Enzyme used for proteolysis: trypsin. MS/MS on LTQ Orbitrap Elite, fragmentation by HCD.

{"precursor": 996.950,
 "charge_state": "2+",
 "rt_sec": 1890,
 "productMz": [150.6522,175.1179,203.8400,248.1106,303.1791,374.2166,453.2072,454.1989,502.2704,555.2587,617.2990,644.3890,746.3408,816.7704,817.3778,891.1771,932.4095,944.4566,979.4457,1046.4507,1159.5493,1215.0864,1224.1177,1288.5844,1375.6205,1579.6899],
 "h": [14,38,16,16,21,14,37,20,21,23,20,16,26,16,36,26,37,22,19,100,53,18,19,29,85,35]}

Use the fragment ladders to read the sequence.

Precursor at m/z 996.950 and 2+, hence neutral mass 1991.885 Da.

y ladder from the C-terminus, baseline water + proton = 19.018:
y1 175.1179: +156.1001 = R
y2 303.1791: +128.0612 = Q
y3 374.2166: +71.0375 = A
y4 502.2704: +128.0538 = Q
y5 617.2990: +115.0286 = D
y6 746.3408: +129.0418 = E
y7 817.3778: +71.0370 = A
y8 932.4095: +115.0317 = D
y9 1046.4507: +114.0412 = N
y10 1159.5493: +113.0986 = L/I
y11 1288.5844: +129.0351 = E
y12 1375.6205: +87.0361 = S
From the final y ion to the whole peptide (MH+): 617.27 = an unread stretch

These singly charged ions give only part of the sequence: <gap 617.27>SELNDAEDQAQR. I and L are not distinguished.

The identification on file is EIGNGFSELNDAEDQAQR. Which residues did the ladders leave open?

- EIGNGF: calculated 617.281, observed 617.27
The whole peptide comes to 1991.882 Da, against 1991.885 measured.

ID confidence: 99%
Fragment ions:
y(1) 175.1179
y(2) 303.1791
y(3) 374.2166
y(4) 502.2704
y(5) 617.2990
y(6) 746.3408
y(7) 817.3778
y(8) 932.4095
y(9) 1046.4507
y(10) 1159.5493
y(11) 1288.5844
y(12) 1375.6205
y(14) 1579.6899
b(5)-H2O 453.2072
b(5)-NH3 454.1989